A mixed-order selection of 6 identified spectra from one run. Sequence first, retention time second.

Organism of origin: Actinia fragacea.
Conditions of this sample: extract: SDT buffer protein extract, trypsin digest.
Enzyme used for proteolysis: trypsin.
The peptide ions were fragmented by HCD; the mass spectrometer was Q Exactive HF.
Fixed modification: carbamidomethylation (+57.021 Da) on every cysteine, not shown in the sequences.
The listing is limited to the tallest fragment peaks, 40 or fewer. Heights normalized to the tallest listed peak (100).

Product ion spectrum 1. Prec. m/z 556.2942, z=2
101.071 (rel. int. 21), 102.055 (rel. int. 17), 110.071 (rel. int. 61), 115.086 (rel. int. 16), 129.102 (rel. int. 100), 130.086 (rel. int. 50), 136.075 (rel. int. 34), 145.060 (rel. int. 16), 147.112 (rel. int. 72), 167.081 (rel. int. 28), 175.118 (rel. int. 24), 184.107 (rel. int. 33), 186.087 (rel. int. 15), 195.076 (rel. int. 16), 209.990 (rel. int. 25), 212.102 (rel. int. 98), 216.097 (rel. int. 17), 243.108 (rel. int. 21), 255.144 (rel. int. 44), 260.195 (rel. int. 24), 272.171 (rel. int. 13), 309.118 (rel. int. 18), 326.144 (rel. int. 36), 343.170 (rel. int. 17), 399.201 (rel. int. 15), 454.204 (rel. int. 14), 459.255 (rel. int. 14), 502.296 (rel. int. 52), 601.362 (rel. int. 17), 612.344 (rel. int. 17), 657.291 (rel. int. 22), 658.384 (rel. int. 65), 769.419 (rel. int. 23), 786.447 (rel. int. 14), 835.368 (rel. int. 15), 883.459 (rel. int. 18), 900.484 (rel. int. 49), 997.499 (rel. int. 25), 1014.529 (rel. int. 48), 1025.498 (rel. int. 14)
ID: PNNQGVNQLK
Chance of being right: 0.99
Runners-up: none
Explained peaks:
101.071 (rel. int. 21) imm Q, 102.055 (rel. int. 17) ?, 110.071 (rel. int. 61) ?, 115.086 (rel. int. 16) ?, 129.102 (rel. int. 100) y1-H2O, 130.086 (rel. int. 50) y1-NH3, 136.075 (rel. int. 34) ?, 145.060 (rel. int. 16) ?, 147.112 (rel. int. 72) y1, 167.081 (rel. int. 28) ?, 175.118 (rel. int. 24) ?, 184.107 (rel. int. 33) a2, 186.087 (rel. int. 15) internal-QG, 195.076 (rel. int. 16) b2-NH3, 209.990 (rel. int. 25) ?, 212.102 (rel. int. 98) b2, 216.097 (rel. int. 17) ?, 243.108 (rel. int. 21) internal-NQ, 255.144 (rel. int. 44) ?, 260.195 (rel. int. 24) y2, 272.171 (rel. int. 13) ?, 309.118 (rel. int. 18) b3-NH3, 326.144 (rel. int. 36) b3, 343.170 (rel. int. 17) ?, 399.201 (rel. int. 15) ?, 454.204 (rel. int. 14) b4, 459.255 (rel. int. 14) ?, 502.296 (rel. int. 52) y4, 601.362 (rel. int. 17) y5, 612.344 (rel. int. 17) ?, 657.291 (rel. int. 22) ?, 658.384 (rel. int. 65) y6, 769.419 (rel. int. 23) y7-NH3, 786.447 (rel. int. 14) y7, 835.368 (rel. int. 15) b8-NH3, 883.459 (rel. int. 18) y8-NH3, 900.484 (rel. int. 49) y8, 997.499 (rel. int. 25) y9-NH3, 1014.529 (rel. int. 48) y9, 1025.498 (rel. int. 14) ?
Recorded at 12.4 min

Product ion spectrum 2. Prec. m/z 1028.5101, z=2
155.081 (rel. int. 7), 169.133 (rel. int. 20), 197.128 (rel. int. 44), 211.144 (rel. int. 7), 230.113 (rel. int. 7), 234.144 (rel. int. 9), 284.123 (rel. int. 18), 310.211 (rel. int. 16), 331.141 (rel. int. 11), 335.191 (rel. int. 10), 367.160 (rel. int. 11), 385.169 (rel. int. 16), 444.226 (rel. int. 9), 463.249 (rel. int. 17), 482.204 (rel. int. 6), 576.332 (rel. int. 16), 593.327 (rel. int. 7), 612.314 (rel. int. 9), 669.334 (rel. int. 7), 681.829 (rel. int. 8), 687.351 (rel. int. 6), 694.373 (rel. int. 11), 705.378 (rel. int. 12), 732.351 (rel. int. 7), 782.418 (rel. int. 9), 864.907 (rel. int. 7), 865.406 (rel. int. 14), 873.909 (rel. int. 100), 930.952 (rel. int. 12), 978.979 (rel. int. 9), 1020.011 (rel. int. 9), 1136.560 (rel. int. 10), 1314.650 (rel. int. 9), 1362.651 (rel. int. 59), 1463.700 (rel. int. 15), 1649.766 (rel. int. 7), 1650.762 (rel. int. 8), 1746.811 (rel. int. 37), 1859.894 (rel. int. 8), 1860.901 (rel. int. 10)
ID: VPLPGETPESCALELGATSK
Chance of being right: 0.99
Runners-up: none
Explained peaks:
155.081 (rel. int. 7) internal-PG, 169.133 (rel. int. 20) a2, 197.128 (rel. int. 44) b2, 211.144 (rel. int. 7) internal-PL, 230.113 (rel. int. 7) internal-GAT, 234.144 (rel. int. 9) y2, 284.123 (rel. int. 18) internal-PGE, 310.211 (rel. int. 16) b3, 331.141 (rel. int. 11) ?, 335.191 (rel. int. 10) y3, 367.160 (rel. int. 11) ?, 385.169 (rel. int. 16) internal-PGET, 444.226 (rel. int. 9) ?, 463.249 (rel. int. 17) y5, 482.204 (rel. int. 6) ?, 576.332 (rel. int. 16) y6, 593.327 (rel. int. 7) b6, 612.314 (rel. int. 9) ?, 669.334 (rel. int. 7) ?, 681.829 (rel. int. 8) y13^2, 687.351 (rel. int. 6) ?, 694.373 (rel. int. 11) b7, 705.378 (rel. int. 12) y7, 732.351 (rel. int. 7) y14^2, 782.418 (rel. int. 9) ?, 864.907 (rel. int. 7) y17-H2O^2, 865.406 (rel. int. 14) y17-H2O^2+i, 873.909 (rel. int. 100) y17^2, 930.952 (rel. int. 12) ?, 978.979 (rel. int. 9) y19^2, 1020.011 (rel. int. 9) ?, 1136.560 (rel. int. 10) y11, 1314.650 (rel. int. 9) ?, 1362.651 (rel. int. 59) y13, 1463.700 (rel. int. 15) y14, 1649.766 (rel. int. 7) y16, 1650.762 (rel. int. 8) y16+i, 1746.811 (rel. int. 37) y17, 1859.894 (rel. int. 8) y18, 1860.901 (rel. int. 10) y18+i
Recorded at 54.0 min

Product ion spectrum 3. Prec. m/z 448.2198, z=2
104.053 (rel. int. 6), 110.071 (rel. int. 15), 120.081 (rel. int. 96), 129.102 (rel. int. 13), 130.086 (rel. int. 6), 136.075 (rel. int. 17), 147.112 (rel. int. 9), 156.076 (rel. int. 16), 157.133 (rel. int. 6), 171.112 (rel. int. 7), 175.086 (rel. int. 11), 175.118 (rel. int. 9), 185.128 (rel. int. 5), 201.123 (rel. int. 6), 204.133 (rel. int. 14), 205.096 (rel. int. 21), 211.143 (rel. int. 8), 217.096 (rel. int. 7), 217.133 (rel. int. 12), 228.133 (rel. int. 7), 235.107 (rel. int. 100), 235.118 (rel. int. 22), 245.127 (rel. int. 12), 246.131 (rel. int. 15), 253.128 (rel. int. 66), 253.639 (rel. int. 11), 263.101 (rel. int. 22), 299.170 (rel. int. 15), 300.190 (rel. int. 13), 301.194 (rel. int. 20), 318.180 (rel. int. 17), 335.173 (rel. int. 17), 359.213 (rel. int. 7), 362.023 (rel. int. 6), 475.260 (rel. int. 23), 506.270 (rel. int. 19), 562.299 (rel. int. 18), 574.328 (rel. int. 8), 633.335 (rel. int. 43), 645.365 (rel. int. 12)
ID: DFALNMGK
Chance of being right: 0.98
Runners-up: none
Explained peaks:
104.053 (rel. int. 6) imm M, 110.071 (rel. int. 15) ?, 120.081 (rel. int. 96) imm F, 129.102 (rel. int. 13) y1-H2O, 130.086 (rel. int. 6) y1-NH3, 136.075 (rel. int. 17) ?, 147.112 (rel. int. 9) y1, 156.076 (rel. int. 16) ?, 157.133 (rel. int. 6) internal-AL-CO, 171.112 (rel. int. 7) ?, 175.086 (rel. int. 11) ?, 175.118 (rel. int. 9) ?, 185.128 (rel. int. 5) internal-AL, 201.123 (rel. int. 6) ?, 204.133 (rel. int. 14) y2, 205.096 (rel. int. 21) ?, 211.143 (rel. int. 8) ?, 217.096 (rel. int. 7) ?, 217.133 (rel. int. 12) ?, 228.133 (rel. int. 7) internal-LN, 235.107 (rel. int. 100) a2, 235.118 (rel. int. 22) ?, 245.127 (rel. int. 12) ?, 246.131 (rel. int. 15) ?, 253.128 (rel. int. 66) ?, 253.639 (rel. int. 11) ?, 263.101 (rel. int. 22) b2, 299.170 (rel. int. 15) internal-ALN, 300.190 (rel. int. 13) ?, 301.194 (rel. int. 20) ?, 318.180 (rel. int. 17) ?, 335.173 (rel. int. 17) y3, 359.213 (rel. int. 7) ?, 362.023 (rel. int. 6) ?, 475.260 (rel. int. 23) ?, 506.270 (rel. int. 19) ?, 562.299 (rel. int. 18) y5, 574.328 (rel. int. 8) ?, 633.335 (rel. int. 43) y6, 645.365 (rel. int. 12) ?
Recorded at 40.7 min

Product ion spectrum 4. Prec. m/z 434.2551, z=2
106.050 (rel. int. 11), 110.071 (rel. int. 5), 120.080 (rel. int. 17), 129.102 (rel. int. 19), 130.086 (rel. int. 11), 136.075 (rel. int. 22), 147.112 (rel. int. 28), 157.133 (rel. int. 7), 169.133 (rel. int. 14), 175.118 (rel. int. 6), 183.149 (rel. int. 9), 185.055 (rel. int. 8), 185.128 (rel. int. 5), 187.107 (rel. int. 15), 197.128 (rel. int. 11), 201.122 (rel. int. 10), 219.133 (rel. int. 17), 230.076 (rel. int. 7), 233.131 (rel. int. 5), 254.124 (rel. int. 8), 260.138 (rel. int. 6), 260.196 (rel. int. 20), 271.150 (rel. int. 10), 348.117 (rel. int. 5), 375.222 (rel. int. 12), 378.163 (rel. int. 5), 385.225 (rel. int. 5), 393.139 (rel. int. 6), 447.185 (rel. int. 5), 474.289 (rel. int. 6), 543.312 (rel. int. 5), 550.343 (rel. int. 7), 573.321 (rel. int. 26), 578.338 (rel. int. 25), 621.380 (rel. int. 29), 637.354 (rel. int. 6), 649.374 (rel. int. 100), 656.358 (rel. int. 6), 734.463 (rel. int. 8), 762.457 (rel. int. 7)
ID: NRPPLALS
Chance of being right: 0.98
Runners-up: none
Explained peaks:
106.050 (rel. int. 11) y1, 110.071 (rel. int. 5) ?, 120.080 (rel. int. 17) ?, 129.102 (rel. int. 19) ?, 130.086 (rel. int. 11) ?, 136.075 (rel. int. 22) ?, 147.112 (rel. int. 28) ?, 157.133 (rel. int. 7) ?, 169.133 (rel. int. 14) ?, 175.118 (rel. int. 6) ?, 183.149 (rel. int. 9) ?, 185.055 (rel. int. 8) ?, 185.128 (rel. int. 5) ?, 187.107 (rel. int. 15) ?, 197.128 (rel. int. 11) ?, 201.122 (rel. int. 10) y2-H2O, 219.133 (rel. int. 17) y2, 230.076 (rel. int. 7) ?, 233.131 (rel. int. 5) b4^2, 254.124 (rel. int. 8) b2-NH3, 260.138 (rel. int. 6) ?, 260.196 (rel. int. 20) ?, 271.150 (rel. int. 10) b2, 348.117 (rel. int. 5) ?, 375.222 (rel. int. 12) ?, 378.163 (rel. int. 5) ?, 385.225 (rel. int. 5) ?, 393.139 (rel. int. 6) ?, 447.185 (rel. int. 5) ?, 474.289 (rel. int. 6) ?, 543.312 (rel. int. 5) ?, 550.343 (rel. int. 7) a5, 573.321 (rel. int. 26) ?, 578.338 (rel. int. 25) b5, 621.380 (rel. int. 29) a6, 637.354 (rel. int. 6) ?, 649.374 (rel. int. 100) b6, 656.358 (rel. int. 6) ?, 734.463 (rel. int. 8) a7, 762.457 (rel. int. 7) b7
Recorded at 26.1 min

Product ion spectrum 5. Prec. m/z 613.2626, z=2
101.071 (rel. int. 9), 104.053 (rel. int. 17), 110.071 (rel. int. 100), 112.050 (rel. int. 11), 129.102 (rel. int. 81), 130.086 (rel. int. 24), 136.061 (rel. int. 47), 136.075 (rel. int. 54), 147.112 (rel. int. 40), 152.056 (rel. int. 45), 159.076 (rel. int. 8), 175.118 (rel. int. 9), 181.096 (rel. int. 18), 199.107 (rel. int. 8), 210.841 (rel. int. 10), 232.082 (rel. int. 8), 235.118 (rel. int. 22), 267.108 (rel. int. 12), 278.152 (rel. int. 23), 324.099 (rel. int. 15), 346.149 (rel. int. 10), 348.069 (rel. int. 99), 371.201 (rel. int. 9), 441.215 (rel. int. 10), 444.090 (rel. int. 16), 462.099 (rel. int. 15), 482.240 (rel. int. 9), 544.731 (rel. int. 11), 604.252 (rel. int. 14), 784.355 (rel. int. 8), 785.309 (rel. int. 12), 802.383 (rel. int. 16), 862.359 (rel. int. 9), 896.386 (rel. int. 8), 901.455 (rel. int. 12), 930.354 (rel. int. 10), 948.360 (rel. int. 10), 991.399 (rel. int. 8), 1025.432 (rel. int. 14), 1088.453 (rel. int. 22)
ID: HPEEYEYMK
Chance of being right: 0.99
Runners-up: none
Explained peaks:
101.071 (rel. int. 9) ?, 104.053 (rel. int. 17) imm M, 110.071 (rel. int. 100) imm H, 112.050 (rel. int. 11) ?, 129.102 (rel. int. 81) y1-H2O, 130.086 (rel. int. 24) y1-NH3, 136.061 (rel. int. 47) ?, 136.075 (rel. int. 54) imm Y, 147.112 (rel. int. 40) y1, 152.056 (rel. int. 45) ?, 159.076 (rel. int. 8) ?, 175.118 (rel. int. 9) ?, 181.096 (rel. int. 18) ?, 199.107 (rel. int. 8) ?, 210.841 (rel. int. 10) ?, 232.082 (rel. int. 8) ?, 235.118 (rel. int. 22) b2, 267.108 (rel. int. 12) ?, 278.152 (rel. int. 23) y2, 324.099 (rel. int. 15) ?, 346.149 (rel. int. 10) b3-H2O, 348.069 (rel. int. 99) ?, 371.201 (rel. int. 9) ?, 441.215 (rel. int. 10) y3, 444.090 (rel. int. 16) ?, 462.099 (rel. int. 15) ?, 482.240 (rel. int. 9) ?, 544.731 (rel. int. 11) y8^2, 604.252 (rel. int. 14) precursor-H2O^2, 784.355 (rel. int. 8) ?, 785.309 (rel. int. 12) b6, 802.383 (rel. int. 16) ?, 862.359 (rel. int. 9) y6, 896.386 (rel. int. 8) ?, 901.455 (rel. int. 12) ?, 930.354 (rel. int. 10) b7-H2O, 948.360 (rel. int. 10) b7, 991.399 (rel. int. 8) y7, 1025.432 (rel. int. 14) ?, 1088.453 (rel. int. 22) y8
Recorded at 16.5 min

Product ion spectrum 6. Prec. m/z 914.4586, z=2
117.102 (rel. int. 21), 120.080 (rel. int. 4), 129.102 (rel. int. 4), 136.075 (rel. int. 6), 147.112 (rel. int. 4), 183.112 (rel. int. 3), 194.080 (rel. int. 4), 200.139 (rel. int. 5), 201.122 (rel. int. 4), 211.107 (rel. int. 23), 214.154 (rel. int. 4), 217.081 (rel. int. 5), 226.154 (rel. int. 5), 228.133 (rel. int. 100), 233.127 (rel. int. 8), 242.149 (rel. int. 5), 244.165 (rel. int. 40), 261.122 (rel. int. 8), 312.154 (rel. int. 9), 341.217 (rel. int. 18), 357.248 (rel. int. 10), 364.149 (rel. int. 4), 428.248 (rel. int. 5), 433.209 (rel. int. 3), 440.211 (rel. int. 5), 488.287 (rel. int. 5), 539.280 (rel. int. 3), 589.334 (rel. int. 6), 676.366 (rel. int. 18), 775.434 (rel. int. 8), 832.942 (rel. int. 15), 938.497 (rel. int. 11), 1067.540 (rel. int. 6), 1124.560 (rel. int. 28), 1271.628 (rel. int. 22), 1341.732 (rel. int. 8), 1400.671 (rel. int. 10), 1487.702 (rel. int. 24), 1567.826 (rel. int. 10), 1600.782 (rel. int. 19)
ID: VQLSEFGEYVSTMLPK
Chance of being right: 0.99
Runners-up: none
Explained peaks:
117.102 (rel. int. 21) ?, 120.080 (rel. int. 4) imm F, 129.102 (rel. int. 4) y1-H2O, 136.075 (rel. int. 6) imm Y, 147.112 (rel. int. 4) y1, 183.112 (rel. int. 3) internal-LS-H2O, 194.080 (rel. int. 4) ?, 200.139 (rel. int. 5) a2, 201.122 (rel. int. 4) internal-LS, 211.107 (rel. int. 23) b2-NH3, 214.154 (rel. int. 4) internal-QL-CO, 217.081 (rel. int. 5) internal-SE, 226.154 (rel. int. 5) y2-H2O, 228.133 (rel. int. 100) b2, 233.127 (rel. int. 8) ?, 242.149 (rel. int. 5) internal-QL, 244.165 (rel. int. 40) y2, 261.122 (rel. int. 8) ?, 312.154 (rel. int. 9) ?, 341.217 (rel. int. 18) b3, 357.248 (rel. int. 10) y3, 364.149 (rel. int. 4) internal-SEF, 428.248 (rel. int. 5) b4, 433.209 (rel. int. 3) internal-STML, 440.211 (rel. int. 5) ?, 488.287 (rel. int. 5) y4, 539.280 (rel. int. 3) b5-H2O, 589.334 (rel. int. 6) y5, 676.366 (rel. int. 18) y6, 775.434 (rel. int. 8) y7, 832.942 (rel. int. 15) ?, 938.497 (rel. int. 11) y8, 1067.540 (rel. int. 6) y9, 1124.560 (rel. int. 28) y10, 1271.628 (rel. int. 22) y11, 1341.732 (rel. int. 8) ?, 1400.671 (rel. int. 10) y12, 1487.702 (rel. int. 24) y13, 1567.826 (rel. int. 10) ?, 1600.782 (rel. int. 19) y14
Recorded at 74.6 min